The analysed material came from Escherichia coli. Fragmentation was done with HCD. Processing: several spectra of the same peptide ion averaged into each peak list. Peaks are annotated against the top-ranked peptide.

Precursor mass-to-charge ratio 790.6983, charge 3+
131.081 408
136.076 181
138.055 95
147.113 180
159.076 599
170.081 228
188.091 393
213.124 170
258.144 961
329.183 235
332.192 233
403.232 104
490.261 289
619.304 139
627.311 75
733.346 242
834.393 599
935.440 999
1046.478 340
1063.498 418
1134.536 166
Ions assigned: 147.113 = y1 +K, 332.192 = y3 +GQ, 403.232 = y4 +A, 490.261 = y5 +S, 619.304 = y6 +E, 733.346 = y7 +N, 834.393 = y8 +T, 935.440 = y9 +T, 1063.498 = y10 +Q, 1134.536 = y11 +A, 159.076 = b2 +SA, 258.144 = b3 +V, 329.183 = b4 +A, 1046.478 = y10-NH3, 627.311 = b8-H2O, 131.081 = a2, 136.076 = imm. Y
Best match: SAVATGSAYAENNAQTTNESAGQK
Estimated probability: 99%
Modified residues: none
Elemental formula: C95H152N30O41
Calculated mass: 2369.0731 Da
Order not shown by the fragments: S1-A2, T5-N13, G22-Q23